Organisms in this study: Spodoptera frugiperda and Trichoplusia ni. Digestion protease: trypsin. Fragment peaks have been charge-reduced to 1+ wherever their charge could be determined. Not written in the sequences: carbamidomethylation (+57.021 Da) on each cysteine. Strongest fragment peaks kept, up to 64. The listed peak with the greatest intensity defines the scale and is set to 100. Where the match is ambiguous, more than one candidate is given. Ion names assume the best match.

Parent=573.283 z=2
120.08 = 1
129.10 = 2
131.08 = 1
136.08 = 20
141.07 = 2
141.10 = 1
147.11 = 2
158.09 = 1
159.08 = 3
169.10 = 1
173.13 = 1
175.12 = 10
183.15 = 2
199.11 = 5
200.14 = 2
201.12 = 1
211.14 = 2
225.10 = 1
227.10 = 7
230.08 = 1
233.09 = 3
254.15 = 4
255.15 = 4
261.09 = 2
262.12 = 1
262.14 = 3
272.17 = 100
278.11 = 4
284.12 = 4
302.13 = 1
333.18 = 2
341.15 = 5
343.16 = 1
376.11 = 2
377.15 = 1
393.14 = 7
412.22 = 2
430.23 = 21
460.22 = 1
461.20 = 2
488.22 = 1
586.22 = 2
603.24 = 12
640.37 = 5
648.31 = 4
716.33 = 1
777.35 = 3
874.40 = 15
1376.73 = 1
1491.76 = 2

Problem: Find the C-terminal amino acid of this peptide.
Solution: Arginine (R).

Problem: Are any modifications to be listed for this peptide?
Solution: No.

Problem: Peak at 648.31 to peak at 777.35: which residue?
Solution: The peaks are 129.04 apart, matching glutamate (E) with residue mass 129.04.

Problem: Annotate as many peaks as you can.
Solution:
175.12	y1
272.17	y2
648.31	y5
777.35	y6
159.08	b2
158.09	y1-NH3
255.15	y2-NH3
141.07	b2-H2O
254.15	b3-H2O
131.08	a2
173.13	SL-CO internal
183.15	LP-CO internal
199.11	PE-CO internal
201.12	SL internal
211.14	LP internal
227.10	PE internal
262.12	NF internal
341.15	PEN internal
488.22	PENF internal
603.24	PENFD internal
120.08	imm F

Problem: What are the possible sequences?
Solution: ASLPENFDPR (confidence 99%)

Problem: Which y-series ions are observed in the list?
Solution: y1, y2, y5 and y6.

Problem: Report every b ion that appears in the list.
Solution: b2.